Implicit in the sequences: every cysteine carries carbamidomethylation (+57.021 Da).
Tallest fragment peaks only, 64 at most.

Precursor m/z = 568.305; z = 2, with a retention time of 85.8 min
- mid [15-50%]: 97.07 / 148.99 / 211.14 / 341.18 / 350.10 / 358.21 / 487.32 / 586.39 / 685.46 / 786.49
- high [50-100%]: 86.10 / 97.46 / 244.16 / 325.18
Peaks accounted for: y4 487.32; y5 +V 586.39; y6 +V 685.46; y7 +T 786.49; b3 +DSM[Oxidation] 350.10; immonium L/I 86.10
Peptide matches:
1) DSM[Oxidation]TVVNLLK (90%)
Mods: oxidation on M3
Share of listed intensity explained: 39%
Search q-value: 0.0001
Measured neutral mass: 1134.595 Da
Residues the ladder does not order: D1-M3, N7-K10

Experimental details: Organism of origin: Chlamydomonas reinhardtii. The sample: material: soluble secretome of mating gametes; extract: SDS-PAGE gel slice, tryptic digest. The peptides come from proteins digested with trypsin. Mass spectrometer: Orbitrap Fusion.